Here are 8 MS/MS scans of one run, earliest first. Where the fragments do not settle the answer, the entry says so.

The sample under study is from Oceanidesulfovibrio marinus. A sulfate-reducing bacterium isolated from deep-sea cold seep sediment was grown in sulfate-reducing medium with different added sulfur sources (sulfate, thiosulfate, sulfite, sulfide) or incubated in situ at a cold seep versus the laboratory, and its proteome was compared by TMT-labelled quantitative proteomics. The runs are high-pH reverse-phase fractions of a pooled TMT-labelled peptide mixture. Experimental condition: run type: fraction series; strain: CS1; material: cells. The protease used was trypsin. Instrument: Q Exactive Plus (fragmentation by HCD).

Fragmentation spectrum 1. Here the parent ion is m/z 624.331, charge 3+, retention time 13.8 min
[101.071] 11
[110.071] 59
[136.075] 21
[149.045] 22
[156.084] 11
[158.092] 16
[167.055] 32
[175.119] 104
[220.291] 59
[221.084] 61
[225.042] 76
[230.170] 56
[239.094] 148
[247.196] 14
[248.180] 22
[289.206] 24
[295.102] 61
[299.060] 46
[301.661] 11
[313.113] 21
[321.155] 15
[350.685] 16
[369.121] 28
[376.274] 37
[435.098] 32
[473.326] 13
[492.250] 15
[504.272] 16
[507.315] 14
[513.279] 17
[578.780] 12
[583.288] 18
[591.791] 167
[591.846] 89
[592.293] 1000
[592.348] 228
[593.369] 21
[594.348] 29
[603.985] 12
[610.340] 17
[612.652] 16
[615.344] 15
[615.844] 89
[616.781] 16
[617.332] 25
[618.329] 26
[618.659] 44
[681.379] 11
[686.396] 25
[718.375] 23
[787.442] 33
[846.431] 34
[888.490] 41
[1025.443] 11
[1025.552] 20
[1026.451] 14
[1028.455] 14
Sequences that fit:
1) [+229.1629]-AMGQTQHTTGVQNIR (fairly confident)
From protein: Formate dehydrogenase-N subunit alpha (fdnG, A0A6P1ZH23) | Measured neutral mass: 1869.971 Da
Fragment ions:
[101.071] 11 [immonium Q]
[110.071] 59 [immonium H]
[136.075] 21 [unassigned]
[149.045] 22 [unassigned]
[156.084] 11 [unassigned]
[158.092] 16 [y1-NH3]
[167.055] 32 [unassigned]
[175.119] 104 [y1]
[220.291] 59 [unassigned]
[221.084] 61 [unassigned]
[225.042] 76 [unassigned]
[230.170] 56 [whole tag]
[239.094] 148 [unassigned]
[247.196] 14 [unassigned]
[248.180] 22 [unassigned]
[289.206] 24 [unassigned]
[295.102] 61 [unassigned]
[299.060] 46 [unassigned]
[301.661] 11 [unassigned]
[313.113] 21 [unassigned]
[321.155] 15 [unassigned]
[350.685] 16 [unassigned]
[369.121] 28 [unassigned]
[376.274] 37 [unassigned]
[435.098] 32 [unassigned]
[473.326] 13 [unassigned]
[492.250] 15 [b7 2+]
[504.272] 16 [y9-H2O 2+]
[507.315] 14 [unassigned]
[513.279] 17 [y9 2+]
[578.780] 12 [unassigned]
[583.288] 18 [unassigned]
[591.791] 167 [unassigned]
[591.846] 89 [unassigned]
[592.293] 1000 [unassigned]
[592.348] 228 [unassigned]
[593.369] 21 [unassigned]
[594.348] 29 [unassigned]
[603.985] 12 [unassigned]
[610.340] 17 [unassigned]
[612.652] 16 [unassigned]
[615.344] 15 [unassigned]
[615.844] 89 [unassigned]
[616.781] 16 [unassigned]
[617.332] 25 [b4]
[618.329] 26 [p-H2O 3+]
[618.659] 44 [p-NH3 3+]
[681.379] 11 [unassigned]
[686.396] 25 [y6]
[718.375] 23 [b5]
[787.442] 33 [y7]
[846.431] 34 [b6]
[888.490] 41 [y8]
[1025.443] 11 [unassigned]
[1025.552] 20 [y9]
[1026.451] 14 [unassigned]
[1028.455] 14 [unassigned]

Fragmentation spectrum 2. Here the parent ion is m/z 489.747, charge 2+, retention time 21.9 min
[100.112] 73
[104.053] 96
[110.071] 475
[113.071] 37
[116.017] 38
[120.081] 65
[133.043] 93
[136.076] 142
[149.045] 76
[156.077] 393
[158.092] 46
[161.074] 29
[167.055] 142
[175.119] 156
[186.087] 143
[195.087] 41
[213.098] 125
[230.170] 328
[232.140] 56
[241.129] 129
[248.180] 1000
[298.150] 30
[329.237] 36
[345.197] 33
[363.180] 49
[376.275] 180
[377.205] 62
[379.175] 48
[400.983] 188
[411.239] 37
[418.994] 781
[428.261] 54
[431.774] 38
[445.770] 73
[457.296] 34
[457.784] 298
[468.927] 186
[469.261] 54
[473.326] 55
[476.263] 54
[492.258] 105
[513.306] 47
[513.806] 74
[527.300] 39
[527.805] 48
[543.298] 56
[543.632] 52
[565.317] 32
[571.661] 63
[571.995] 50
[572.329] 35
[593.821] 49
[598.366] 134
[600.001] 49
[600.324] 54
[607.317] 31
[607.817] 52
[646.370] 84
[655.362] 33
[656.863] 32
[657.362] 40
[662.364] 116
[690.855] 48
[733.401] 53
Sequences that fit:
1) AGGM[+15.9949]GLIMGR (tentative)
2) AGGMGLIM[+15.9949]GR (doubtful)
Measured neutral mass: 977.479 Da
Fragment ions (first sequence):
[100.112] 73 [unassigned]
[104.053] 96 [immonium M]
[110.071] 475 [unassigned]
[113.071] 37 [unassigned]
[116.017] 38 [unassigned]
[120.081] 65 [unassigned]
[133.043] 93 [unassigned]
[136.076] 142 [unassigned]
[149.045] 76 [unassigned]
[156.077] 393 [unassigned]
[158.092] 46 [a3]
[161.074] 29 [unassigned]
[167.055] 142 [unassigned]
[175.119] 156 [y1]
[186.087] 143 [b3]
[195.087] 41 [unassigned]
[213.098] 125 [unassigned]
[230.170] 328 [unassigned]
[232.140] 56 [y2]
[241.129] 129 [unassigned]
[248.180] 1000 [unassigned]
[298.150] 30 [unassigned]
[329.237] 36 [unassigned]
[345.197] 33 [unassigned]
[363.180] 49 [y3]
[376.275] 180 [unassigned]
[377.205] 62 [unassigned]
[379.175] 48 [unassigned]
[400.983] 188 [unassigned]
[411.239] 37 [unassigned]
[418.994] 781 [unassigned]
[428.261] 54 [unassigned]
[431.774] 38 [unassigned]
[445.770] 73 [unassigned]
[457.296] 34 [unassigned]
[457.784] 298 [unassigned]
[468.927] 186 [unassigned]
[469.261] 54 [unassigned]
[473.326] 55 [unassigned]
[476.263] 54 [y4]
[492.258] 105 [unassigned]
[513.306] 47 [unassigned]
[513.806] 74 [unassigned]
[527.300] 39 [unassigned]
[527.805] 48 [unassigned]
[543.298] 56 [unassigned]
[543.632] 52 [unassigned]
[565.317] 32 [unassigned]
[571.661] 63 [unassigned]
[571.995] 50 [unassigned]
[572.329] 35 [unassigned]
[593.821] 49 [unassigned]
[598.366] 134 [unassigned]
[600.001] 49 [unassigned]
[600.324] 54 [unassigned]
[607.317] 31 [unassigned]
[607.817] 52 [unassigned]
[646.370] 84 [y6]
[655.362] 33 [unassigned]
[656.863] 32 [unassigned]
[657.362] 40 [unassigned]
[662.364] 116 [unassigned]
[690.855] 48 [unassigned]
[733.401] 53 [unassigned]

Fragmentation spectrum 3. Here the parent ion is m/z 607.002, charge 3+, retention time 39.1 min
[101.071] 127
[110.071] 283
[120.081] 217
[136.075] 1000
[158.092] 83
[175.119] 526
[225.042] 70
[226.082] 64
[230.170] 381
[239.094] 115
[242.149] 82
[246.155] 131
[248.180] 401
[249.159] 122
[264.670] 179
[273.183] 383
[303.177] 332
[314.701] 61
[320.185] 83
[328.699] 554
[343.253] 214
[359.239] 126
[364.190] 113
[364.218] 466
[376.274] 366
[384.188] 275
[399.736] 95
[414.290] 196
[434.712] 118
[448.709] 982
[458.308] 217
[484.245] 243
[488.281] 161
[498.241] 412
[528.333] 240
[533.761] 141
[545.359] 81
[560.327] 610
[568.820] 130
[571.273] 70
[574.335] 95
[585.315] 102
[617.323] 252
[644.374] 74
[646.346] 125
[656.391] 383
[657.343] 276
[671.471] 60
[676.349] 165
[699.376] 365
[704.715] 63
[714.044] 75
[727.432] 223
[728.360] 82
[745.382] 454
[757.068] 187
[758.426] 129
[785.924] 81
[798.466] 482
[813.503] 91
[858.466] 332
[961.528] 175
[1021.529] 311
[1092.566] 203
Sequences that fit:
1) [+229.1629]-IANQAAYLQEEIAR (confident)
From protein: GAF domain-containing protein (DQK91_13385, A0A6P1ZES4) | Measured neutral mass: 1817.984 Da
Fragment ions:
[101.071] 127 [immonium Q]
[110.071] 283 [unassigned]
[120.081] 217 [unassigned]
[136.075] 1000 [immonium Y]
[158.092] 83 [y1-NH3]
[175.119] 526 [y1]
[225.042] 70 [unassigned]
[226.082] 64 [unassigned]
[230.170] 381 [whole tag]
[239.094] 115 [unassigned]
[242.149] 82 [unassigned]
[246.155] 131 [y2]
[248.180] 401 [unassigned]
[249.159] 122 [unassigned]
[264.670] 179 [unassigned]
[273.183] 383 [unassigned]
[303.177] 332 [unassigned]
[314.701] 61 [unassigned]
[320.185] 83 [unassigned]
[328.699] 554 [unassigned]
[343.253] 214 [b1]
[359.239] 126 [y3]
[364.190] 113 [y6-H2O 2+]
[364.218] 466 [unassigned]
[376.274] 366 [unassigned]
[384.188] 275 [unassigned]
[399.736] 95 [unassigned]
[414.290] 196 [b2]
[434.712] 118 [unassigned]
[448.709] 982 [unassigned]
[458.308] 217 [unassigned]
[484.245] 243 [unassigned]
[488.281] 161 [y4]
[498.241] 412 [unassigned]
[528.333] 240 [b3]
[533.761] 141 [unassigned]
[545.359] 81 [unassigned]
[560.327] 610 [unassigned]
[568.820] 130 [unassigned]
[571.273] 70 [unassigned]
[574.335] 95 [unassigned]
[585.315] 102 [unassigned]
[617.323] 252 [y5]
[644.374] 74 [unassigned]
[646.346] 125 [unassigned]
[656.391] 383 [b4]
[657.343] 276 [unassigned]
[671.471] 60 [unassigned]
[676.349] 165 [unassigned]
[699.376] 365 [unassigned]
[704.715] 63 [unassigned]
[714.044] 75 [unassigned]
[727.432] 223 [b5]
[728.360] 82 [y6-NH3]
[745.382] 454 [y6]
[757.068] 187 [unassigned]
[758.426] 129 [unassigned]
[785.924] 81 [unassigned]
[798.466] 482 [b6]
[813.503] 91 [unassigned]
[858.466] 332 [y7]
[961.528] 175 [b7]
[1021.529] 311 [y8]
[1092.566] 203 [y9]

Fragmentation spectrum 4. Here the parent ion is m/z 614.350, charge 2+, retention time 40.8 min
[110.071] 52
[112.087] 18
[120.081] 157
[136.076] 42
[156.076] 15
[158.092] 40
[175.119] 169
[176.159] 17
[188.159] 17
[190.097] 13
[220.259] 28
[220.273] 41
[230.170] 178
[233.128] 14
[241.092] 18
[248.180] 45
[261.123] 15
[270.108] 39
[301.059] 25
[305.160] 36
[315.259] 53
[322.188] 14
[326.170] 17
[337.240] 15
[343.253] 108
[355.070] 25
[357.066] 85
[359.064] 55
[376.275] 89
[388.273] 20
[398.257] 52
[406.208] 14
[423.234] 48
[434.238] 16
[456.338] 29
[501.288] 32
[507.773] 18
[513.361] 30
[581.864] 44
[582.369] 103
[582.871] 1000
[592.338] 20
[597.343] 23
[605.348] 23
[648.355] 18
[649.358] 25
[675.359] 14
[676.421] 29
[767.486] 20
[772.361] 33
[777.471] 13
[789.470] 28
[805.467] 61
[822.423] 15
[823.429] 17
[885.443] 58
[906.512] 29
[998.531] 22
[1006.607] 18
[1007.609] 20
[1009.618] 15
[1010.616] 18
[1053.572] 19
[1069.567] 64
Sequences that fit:
1) [+229.1629]-LLGYETFR (confident)
From protein: Large ribosomal subunit assembly factor BipA (typA, A0A6P1ZH34) | Measured neutral mass: 1226.685 Da
Fragment ions:
[110.071] 52 [unassigned]
[112.087] 18 [immonium R-NH3]
[120.081] 157 [immonium F]
[136.076] 42 [immonium Y]
[156.076] 15 [unassigned]
[158.092] 40 [y1-NH3]
[175.119] 169 [y1]
[176.159] 17 [unassigned]
[188.159] 17 [unassigned]
[190.097] 13 [unassigned]
[220.259] 28 [unassigned]
[220.273] 41 [unassigned]
[230.170] 178 [whole tag]
[233.128] 14 [unassigned]
[241.092] 18 [unassigned]
[248.180] 45 [unassigned]
[261.123] 15 [unassigned]
[270.108] 39 [unassigned]
[301.059] 25 [unassigned]
[305.160] 36 [y2-NH3]
[315.259] 53 [a1]
[322.188] 14 [y2]
[326.170] 17 [unassigned]
[337.240] 15 [unassigned]
[343.253] 108 [b1]
[355.070] 25 [unassigned]
[357.066] 85 [unassigned]
[359.064] 55 [unassigned]
[376.275] 89 [unassigned]
[388.273] 20 [unassigned]
[398.257] 52 [unassigned]
[406.208] 14 [y3-NH3]
[423.234] 48 [y3]
[434.238] 16 [unassigned]
[456.338] 29 [b2]
[501.288] 32 [unassigned]
[507.773] 18 [unassigned]
[513.361] 30 [b3]
[581.864] 44 [unassigned]
[582.369] 103 [unassigned]
[582.871] 1000 [unassigned]
[592.338] 20 [unassigned]
[597.343] 23 [unassigned]
[605.348] 23 [p-H2O 2+]
[648.355] 18 [unassigned]
[649.358] 25 [unassigned]
[675.359] 14 [unassigned]
[676.421] 29 [b4]
[767.486] 20 [unassigned]
[772.361] 33 [y6]
[777.471] 13 [a5]
[789.470] 28 [unassigned]
[805.467] 61 [b5]
[822.423] 15 [unassigned]
[823.429] 17 [unassigned]
[885.443] 58 [y7]
[906.512] 29 [b6]
[998.531] 22 [unassigned]
[1006.607] 18 [unassigned]
[1007.609] 20 [unassigned]
[1009.618] 15 [unassigned]
[1010.616] 18 [unassigned]
[1053.572] 19 [b7]
[1069.567] 64 [unassigned]

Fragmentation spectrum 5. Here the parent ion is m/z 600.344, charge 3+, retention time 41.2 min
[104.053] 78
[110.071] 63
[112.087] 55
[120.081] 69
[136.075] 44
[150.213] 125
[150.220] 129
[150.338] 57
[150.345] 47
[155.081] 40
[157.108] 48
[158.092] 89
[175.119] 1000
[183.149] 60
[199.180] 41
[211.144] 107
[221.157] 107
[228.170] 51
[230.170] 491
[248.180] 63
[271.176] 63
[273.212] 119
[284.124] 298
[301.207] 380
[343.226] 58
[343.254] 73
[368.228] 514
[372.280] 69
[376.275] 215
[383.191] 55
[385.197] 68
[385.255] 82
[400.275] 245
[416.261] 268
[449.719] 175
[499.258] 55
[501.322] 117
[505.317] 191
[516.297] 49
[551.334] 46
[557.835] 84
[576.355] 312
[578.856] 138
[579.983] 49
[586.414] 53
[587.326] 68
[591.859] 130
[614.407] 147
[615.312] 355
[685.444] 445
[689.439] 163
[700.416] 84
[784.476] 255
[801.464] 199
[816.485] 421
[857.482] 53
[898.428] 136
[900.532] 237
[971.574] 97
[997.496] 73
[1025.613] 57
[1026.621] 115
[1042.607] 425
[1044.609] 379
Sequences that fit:
1) [+229.1629]-GAPC[+57.0215]PGEVLLAEK[+229.1629] (fairly confident)
From protein: Glutamate-1-semialdehyde 2,1-aminomutase (hemL, A0A6P1ZE28) | Measured neutral mass: 1798.010 Da
Fragment ions:
[104.053] 78 [unassigned]
[110.071] 63 [unassigned]
[112.087] 55 [unassigned]
[120.081] 69 [unassigned]
[136.075] 44 [unassigned]
[150.213] 125 [unassigned]
[150.220] 129 [unassigned]
[150.338] 57 [unassigned]
[150.345] 47 [unassigned]
[155.081] 40 [unassigned]
[157.108] 48 [unassigned]
[158.092] 89 [unassigned]
[175.119] 1000 [unassigned]
[183.149] 60 [unassigned]
[199.180] 41 [unassigned]
[211.144] 107 [unassigned]
[221.157] 107 [unassigned]
[228.170] 51 [unassigned]
[230.170] 491 [whole tag]
[248.180] 63 [unassigned]
[271.176] 63 [unassigned]
[273.212] 119 [unassigned]
[284.124] 298 [unassigned]
[301.207] 380 [unassigned]
[343.226] 58 [unassigned]
[343.254] 73 [unassigned]
[368.228] 514 [unassigned]
[372.280] 69 [unassigned]
[376.275] 215 [y1]
[383.191] 55 [unassigned]
[385.197] 68 [unassigned]
[385.255] 82 [unassigned]
[400.275] 245 [unassigned]
[416.261] 268 [unassigned]
[449.719] 175 [unassigned]
[499.258] 55 [unassigned]
[501.322] 117 [unassigned]
[505.317] 191 [y2]
[516.297] 49 [unassigned]
[551.334] 46 [unassigned]
[557.835] 84 [unassigned]
[576.355] 312 [y3]
[578.856] 138 [unassigned]
[579.983] 49 [unassigned]
[586.414] 53 [unassigned]
[587.326] 68 [unassigned]
[591.859] 130 [unassigned]
[614.407] 147 [unassigned]
[615.312] 355 [b4]
[685.444] 445 [unassigned]
[689.439] 163 [y4]
[700.416] 84 [unassigned]
[784.476] 255 [unassigned]
[801.464] 199 [unassigned]
[816.485] 421 [unassigned]
[857.482] 53 [unassigned]
[898.428] 136 [b7]
[900.532] 237 [unassigned]
[971.574] 97 [unassigned]
[997.496] 73 [b8]
[1025.613] 57 [unassigned]
[1026.621] 115 [unassigned]
[1042.607] 425 [unassigned]
[1044.609] 379 [unassigned]

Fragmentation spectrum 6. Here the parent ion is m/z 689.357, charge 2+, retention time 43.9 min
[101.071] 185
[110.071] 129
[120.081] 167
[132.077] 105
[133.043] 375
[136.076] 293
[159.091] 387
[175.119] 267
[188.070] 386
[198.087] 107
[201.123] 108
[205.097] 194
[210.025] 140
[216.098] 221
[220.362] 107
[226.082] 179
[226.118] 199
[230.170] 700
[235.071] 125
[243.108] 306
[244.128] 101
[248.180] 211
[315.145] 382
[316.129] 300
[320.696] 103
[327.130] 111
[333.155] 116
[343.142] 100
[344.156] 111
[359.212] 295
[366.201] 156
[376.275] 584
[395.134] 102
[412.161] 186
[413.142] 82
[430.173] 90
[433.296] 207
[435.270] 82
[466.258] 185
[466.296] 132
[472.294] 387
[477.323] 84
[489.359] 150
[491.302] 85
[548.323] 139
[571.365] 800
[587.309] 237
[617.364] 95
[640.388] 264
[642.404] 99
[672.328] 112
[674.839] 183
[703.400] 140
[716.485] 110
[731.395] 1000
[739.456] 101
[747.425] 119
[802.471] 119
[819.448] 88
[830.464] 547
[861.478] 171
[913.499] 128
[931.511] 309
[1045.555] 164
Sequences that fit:
1) [+229.1629]-EIVC[+57.0215]VTNQW (confident)
From protein: Glutamine synthetase (DQK91_03950, A0A6P1ZJN8) | Measured neutral mass: 1376.699 Da
Fragment ions:
[101.071] 185 [immonium Q]
[110.071] 129 [unassigned]
[120.081] 167 [unassigned]
[132.077] 105 [unassigned]
[133.043] 375 [immonium C(cam)]
[136.076] 293 [unassigned]
[159.091] 387 [immonium W]
[175.119] 267 [unassigned]
[188.070] 386 [unassigned]
[198.087] 107 [unassigned]
[201.123] 108 [unassigned]
[205.097] 194 [y1]
[210.025] 140 [unassigned]
[216.098] 221 [unassigned]
[220.362] 107 [unassigned]
[226.082] 179 [unassigned]
[226.118] 199 [unassigned]
[230.170] 700 [whole tag]
[235.071] 125 [unassigned]
[243.108] 306 [unassigned]
[244.128] 101 [unassigned]
[248.180] 211 [unassigned]
[315.145] 382 [y2-H2O]
[316.129] 300 [y2-NH3]
[320.696] 103 [unassigned]
[327.130] 111 [unassigned]
[333.155] 116 [y2]
[343.142] 100 [unassigned]
[344.156] 111 [TNQ internal]
[359.212] 295 [b1]
[366.201] 156 [unassigned]
[376.275] 584 [unassigned]
[395.134] 102 [unassigned]
[412.161] 186 [unassigned]
[413.142] 82 [unassigned]
[430.173] 90 [y3-NH3]
[433.296] 207 [unassigned]
[435.270] 82 [unassigned]
[466.258] 185 [unassigned]
[466.296] 132 [unassigned]
[472.294] 387 [b2]
[477.323] 84 [unassigned]
[489.359] 150 [unassigned]
[491.302] 85 [unassigned]
[548.323] 139 [unassigned]
[571.365] 800 [b3]
[587.309] 237 [unassigned]
[617.364] 95 [unassigned]
[640.388] 264 [unassigned]
[642.404] 99 [unassigned]
[672.328] 112 [unassigned]
[674.839] 183 [unassigned]
[703.400] 140 [a4]
[716.485] 110 [unassigned]
[731.395] 1000 [b4]
[739.456] 101 [unassigned]
[747.425] 119 [unassigned]
[802.471] 119 [a5]
[819.448] 88 [unassigned]
[830.464] 547 [b5]
[861.478] 171 [unassigned]
[913.499] 128 [b6-H2O]
[931.511] 309 [b6]
[1045.555] 164 [b7]

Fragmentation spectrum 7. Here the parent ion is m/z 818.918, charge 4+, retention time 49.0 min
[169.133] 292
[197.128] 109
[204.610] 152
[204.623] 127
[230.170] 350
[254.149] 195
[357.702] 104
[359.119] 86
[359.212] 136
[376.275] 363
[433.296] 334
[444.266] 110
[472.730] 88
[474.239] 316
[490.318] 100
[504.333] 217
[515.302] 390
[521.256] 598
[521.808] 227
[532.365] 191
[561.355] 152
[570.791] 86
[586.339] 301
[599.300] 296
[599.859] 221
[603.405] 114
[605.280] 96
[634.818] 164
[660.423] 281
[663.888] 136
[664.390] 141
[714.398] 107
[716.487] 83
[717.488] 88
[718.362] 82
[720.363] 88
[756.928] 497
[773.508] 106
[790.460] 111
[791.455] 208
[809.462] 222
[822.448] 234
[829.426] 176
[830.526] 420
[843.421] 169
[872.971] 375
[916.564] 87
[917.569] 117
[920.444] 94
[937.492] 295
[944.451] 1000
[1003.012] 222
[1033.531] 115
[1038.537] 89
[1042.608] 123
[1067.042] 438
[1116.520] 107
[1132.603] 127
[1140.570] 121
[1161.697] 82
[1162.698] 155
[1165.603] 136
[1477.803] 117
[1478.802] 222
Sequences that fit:
1) [+229.1629]-DVAAQDDPVGAMETMWQRPN[+0.9840]GLQVGK[+229.1629] (confident)
From protein: Gamma-glutamyl phosphate reductase (proA, A0ABX6NCR7) | Measured neutral mass: 3271.643 Da
Fragment ions:
[169.133] 292 [PV-CO internal]
[197.128] 109 [PV internal]
[204.610] 152 [unassigned]
[204.623] 127 [unassigned]
[230.170] 350 [whole tag]
[254.149] 195 [PVG internal]
[357.702] 104 [unassigned]
[359.119] 86 [QDD internal]
[359.212] 136 [unassigned]
[376.275] 363 [y1]
[433.296] 334 [y2]
[444.266] 110 [b2]
[472.730] 88 [unassigned]
[474.239] 316 [unassigned]
[490.318] 100 [unassigned]
[504.333] 217 [unassigned]
[515.302] 390 [b3]
[521.256] 598 [unassigned]
[521.808] 227 [y8 2+]
[532.365] 191 [y3]
[561.355] 152 [unassigned]
[570.791] 86 [unassigned]
[586.339] 301 [b4]
[599.300] 296 [unassigned]
[599.859] 221 [y9 2+]
[603.405] 114 [unassigned]
[605.280] 96 [unassigned]
[634.818] 164 [unassigned]
[660.423] 281 [y4]
[663.888] 136 [y10 2+]
[664.390] 141 [y10 2+ 13C]
[714.398] 107 [b5]
[716.487] 83 [unassigned]
[717.488] 88 [unassigned]
[718.362] 82 [unassigned]
[720.363] 88 [unassigned]
[756.928] 497 [y11 2+]
[773.508] 106 [y5]
[790.460] 111 [unassigned]
[791.455] 208 [unassigned]
[809.462] 222 [unassigned]
[822.448] 234 [y12 2+]
[829.426] 176 [b6]
[830.526] 420 [y6]
[843.421] 169 [unassigned]
[872.971] 375 [y13 2+]
[916.564] 87 [unassigned]
[917.569] 117 [unassigned]
[920.444] 94 [unassigned]
[937.492] 295 [y14 2+]
[944.451] 1000 [b7]
[1003.012] 222 [y15 2+]
[1033.531] 115 [unassigned]
[1038.537] 89 [y16 2+]
[1042.608] 123 [y8]
[1067.042] 438 [y17 2+]
[1116.520] 107 [unassigned]
[1132.603] 127 [unassigned]
[1140.570] 121 [b9]
[1161.697] 82 [unassigned]
[1162.698] 155 [unassigned]
[1165.603] 136 [unassigned]
[1477.803] 117 [unassigned]
[1478.802] 222 [unassigned]

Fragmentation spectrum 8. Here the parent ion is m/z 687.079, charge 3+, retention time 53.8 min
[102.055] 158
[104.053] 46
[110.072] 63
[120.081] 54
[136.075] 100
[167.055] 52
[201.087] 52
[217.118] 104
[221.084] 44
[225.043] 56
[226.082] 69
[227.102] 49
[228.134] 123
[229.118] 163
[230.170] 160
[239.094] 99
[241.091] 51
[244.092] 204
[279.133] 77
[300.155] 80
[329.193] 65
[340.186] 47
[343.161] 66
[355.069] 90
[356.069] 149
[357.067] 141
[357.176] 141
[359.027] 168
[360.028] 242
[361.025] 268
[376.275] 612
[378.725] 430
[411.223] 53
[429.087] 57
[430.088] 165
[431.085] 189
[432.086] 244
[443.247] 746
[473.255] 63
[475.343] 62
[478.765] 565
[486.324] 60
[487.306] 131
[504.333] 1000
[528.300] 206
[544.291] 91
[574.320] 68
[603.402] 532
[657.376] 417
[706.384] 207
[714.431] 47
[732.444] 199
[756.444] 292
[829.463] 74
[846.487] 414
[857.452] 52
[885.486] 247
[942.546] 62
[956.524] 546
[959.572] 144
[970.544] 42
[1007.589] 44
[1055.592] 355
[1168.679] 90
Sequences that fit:
1) [+229.1629]-EQLRAEVIERLN[+0.9840]K[+229.1629] at M+2 (leaning)
Measured neutral mass: 2058.215 Da (M+2 peak)
Fragment ions:
[102.055] 158 [immonium E]
[104.053] 46 [unassigned]
[110.072] 63 [unassigned]
[120.081] 54 [unassigned]
[136.075] 100 [unassigned]
[167.055] 52 [unassigned]
[201.087] 52 [unassigned]
[217.118] 104 [unassigned]
[221.084] 44 [unassigned]
[225.043] 56 [unassigned]
[226.082] 69 [unassigned]
[227.102] 49 [unassigned]
[228.134] 123 [unassigned]
[229.118] 163 [unassigned]
[230.170] 160 [unassigned]
[239.094] 99 [unassigned]
[241.091] 51 [unassigned]
[244.092] 204 [unassigned]
[279.133] 77 [unassigned]
[300.155] 80 [unassigned]
[329.193] 65 [unassigned]
[340.186] 47 [unassigned]
[343.161] 66 [unassigned]
[355.069] 90 [unassigned]
[356.069] 149 [unassigned]
[357.067] 141 [unassigned]
[357.176] 141 [unassigned]
[359.027] 168 [unassigned]
[360.028] 242 [unassigned]
[361.025] 268 [unassigned]
[376.275] 612 [y1]
[378.725] 430 [b4 2+]
[411.223] 53 [unassigned]
[429.087] 57 [unassigned]
[430.088] 165 [unassigned]
[431.085] 189 [unassigned]
[432.086] 244 [unassigned]
[443.247] 746 [unassigned]
[473.255] 63 [unassigned]
[475.343] 62 [unassigned]
[478.765] 565 [b6 2+]
[486.324] 60 [unassigned]
[487.306] 131 [unassigned]
[504.333] 1000 [unassigned]
[528.300] 206 [b7 2+]
[544.291] 91 [unassigned]
[574.320] 68 [unassigned]
[603.402] 532 [unassigned]
[657.376] 417 [unassigned]
[706.384] 207 [unassigned]
[714.431] 47 [unassigned]
[732.444] 199 [unassigned]
[756.444] 292 [b4]
[829.463] 74 [unassigned]
[846.487] 414 [unassigned]
[857.452] 52 [unassigned]
[885.486] 247 [unassigned]
[942.546] 62 [unassigned]
[956.524] 546 [b6]
[959.572] 144 [unassigned]
[970.544] 42 [unassigned]
[1007.589] 44 [unassigned]
[1055.592] 355 [b7]
[1168.679] 90 [b8]